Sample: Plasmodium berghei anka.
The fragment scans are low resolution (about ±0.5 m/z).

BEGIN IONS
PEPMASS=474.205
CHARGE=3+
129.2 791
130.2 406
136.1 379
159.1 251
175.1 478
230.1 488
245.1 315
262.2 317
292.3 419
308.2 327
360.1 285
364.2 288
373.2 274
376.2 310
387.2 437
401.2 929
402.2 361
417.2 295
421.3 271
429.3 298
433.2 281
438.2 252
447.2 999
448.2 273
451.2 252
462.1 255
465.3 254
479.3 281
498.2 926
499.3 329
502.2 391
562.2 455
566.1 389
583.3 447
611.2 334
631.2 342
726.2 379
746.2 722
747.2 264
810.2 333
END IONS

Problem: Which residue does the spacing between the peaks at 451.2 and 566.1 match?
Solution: It works out to 114.9, which fits aspartate (D) (residue mass 115.0).

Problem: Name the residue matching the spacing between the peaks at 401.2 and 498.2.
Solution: The match is proline (P): gap 97.0, residue mass 97.1.

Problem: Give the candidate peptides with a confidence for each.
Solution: DREPIDEDEM[Oxidation]R [99%]

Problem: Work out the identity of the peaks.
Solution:
175.1  y1
451.2  y3
566.1  y4
810.2  y6
462.1  y7(2+)
401.2  b3
498.2  b4
611.2  b5
726.2  b6
364.2  b6(2+)
433.2  y3-H2O
373.2  a3
499.3  b4+i

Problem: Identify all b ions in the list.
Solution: b3, b4, b5 and b6.

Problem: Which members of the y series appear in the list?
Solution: y1, y3, y4, y6 and y7.